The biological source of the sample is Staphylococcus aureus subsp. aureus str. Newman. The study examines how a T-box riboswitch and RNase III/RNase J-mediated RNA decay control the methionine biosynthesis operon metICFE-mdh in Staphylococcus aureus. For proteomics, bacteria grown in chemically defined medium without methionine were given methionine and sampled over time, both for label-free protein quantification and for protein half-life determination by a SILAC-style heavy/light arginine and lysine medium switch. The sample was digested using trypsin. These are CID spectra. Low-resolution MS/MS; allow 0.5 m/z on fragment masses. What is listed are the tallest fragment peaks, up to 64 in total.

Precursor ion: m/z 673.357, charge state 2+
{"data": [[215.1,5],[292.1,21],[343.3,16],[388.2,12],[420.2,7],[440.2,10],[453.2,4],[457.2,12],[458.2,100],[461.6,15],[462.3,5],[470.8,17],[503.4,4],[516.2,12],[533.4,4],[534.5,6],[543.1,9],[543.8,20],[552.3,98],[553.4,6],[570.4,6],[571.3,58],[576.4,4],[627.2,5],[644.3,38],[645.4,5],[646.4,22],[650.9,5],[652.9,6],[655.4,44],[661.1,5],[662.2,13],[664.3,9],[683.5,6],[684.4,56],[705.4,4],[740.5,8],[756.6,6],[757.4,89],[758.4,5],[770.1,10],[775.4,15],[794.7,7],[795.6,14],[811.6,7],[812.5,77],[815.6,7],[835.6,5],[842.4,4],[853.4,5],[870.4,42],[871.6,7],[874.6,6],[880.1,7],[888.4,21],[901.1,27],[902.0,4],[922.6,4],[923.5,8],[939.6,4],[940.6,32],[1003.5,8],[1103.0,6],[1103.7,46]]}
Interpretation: EIYQQLIDSTK[Label:13C(6)15N(2)]
Estimated confidence: confident, 99%
Not ruled out: n/a
Chemical formula: C53[13C]6H96N12[15N]2O21
Calculated monoisotopic mass: 1344.7016 Da
Intensity explained: 67%
Bonds covered: 7 of 10
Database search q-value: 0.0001
Source protein: Phosphoribosylformylglycinamidine synthase subunit PurL (purL, A6QFS7)
Protein's organism: Staphylococcus aureus
Measured neutral mass: 1344.699 Da
Order not shown by the fragments: E1-I2, S9-K11
Ion assignments: [(458.2, "y(4)"), (552.3, "y(9)²⁺"), (757.4, "b(6)-H2O"), (812.5, "y(7)"), (571.3, "y(5)"), (684.4, "y(6)"), (1103.7, "y(9)"), (870.4, "b(7)-H2O"), (644.3, "b(5)-H2O"), (940.6, "y(8)"), (888.4, "b(7)"), (470.8, "y(8)²⁺"), (343.3, "y(3)"), (775.4, "b(6)"), (388.2, "b(3)-H2O"), (516.2, "b(4)-H2O"), (440.2, "y(4)-H2O"), (664.3, "prec-H2O²⁺"), (923.5, "y(8)-NH3"), (1003.5, "b(8)"), (215.1, "a(2)")]